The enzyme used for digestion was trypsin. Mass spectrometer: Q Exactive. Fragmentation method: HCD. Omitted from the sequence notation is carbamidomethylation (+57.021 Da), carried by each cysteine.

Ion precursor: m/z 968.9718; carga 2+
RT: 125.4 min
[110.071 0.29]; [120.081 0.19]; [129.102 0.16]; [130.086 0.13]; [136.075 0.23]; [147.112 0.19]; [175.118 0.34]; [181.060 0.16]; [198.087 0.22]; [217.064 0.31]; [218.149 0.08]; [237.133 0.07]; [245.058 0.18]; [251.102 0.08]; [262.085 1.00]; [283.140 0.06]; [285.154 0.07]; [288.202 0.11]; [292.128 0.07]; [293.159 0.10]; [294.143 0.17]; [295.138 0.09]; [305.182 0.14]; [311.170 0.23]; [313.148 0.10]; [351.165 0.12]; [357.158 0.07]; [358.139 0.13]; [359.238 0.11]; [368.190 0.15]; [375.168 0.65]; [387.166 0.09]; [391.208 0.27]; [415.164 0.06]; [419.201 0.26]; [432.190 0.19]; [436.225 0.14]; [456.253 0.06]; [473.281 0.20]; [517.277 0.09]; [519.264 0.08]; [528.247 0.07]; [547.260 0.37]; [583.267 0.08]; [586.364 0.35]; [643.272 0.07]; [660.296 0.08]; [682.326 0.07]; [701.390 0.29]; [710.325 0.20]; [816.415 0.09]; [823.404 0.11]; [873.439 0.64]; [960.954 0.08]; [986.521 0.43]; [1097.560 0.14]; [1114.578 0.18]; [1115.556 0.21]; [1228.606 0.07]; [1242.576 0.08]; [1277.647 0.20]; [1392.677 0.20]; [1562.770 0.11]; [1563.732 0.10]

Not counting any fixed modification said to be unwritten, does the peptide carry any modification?
Reportable modification: yes; oxidation on M1.

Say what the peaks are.
y(1) +R 175.118, y(2) +L 288.202, y(3) +A 359.238, y(4) +N 473.281, y(5) +I 586.364, y(6) +D 701.390, y(7) +D 816.415, y(8) +G 873.439, y(9) +L 986.521, y(10) +Q 1114.578, y(11) +Y 1277.647, y(12) +D 1392.677, y(14) +GL 1562.770, b(2) +M(ox)N 262.085, b(3) +L 375.168, b(4) +G 432.190, b(6) +LD 660.296, y(4)-NH3 456.253, y(10)-NH3 1097.560, b(2)-CH4SO 198.087, b(2)-NH3 245.058, b(3)-CH4SO 311.170, b(3)-H2O 357.158, b(3)-NH3 358.139, b(4)-CH4SO 368.190, b(4)-NH3 415.164, b(5)-NH3 528.247, b(6)-NH3 643.272, internal NLG 285.154, internal YQ 292.128, imm(Y) 136.075

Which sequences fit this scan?
M(ox)NLGLDYQLGDDINALR
How sure: secure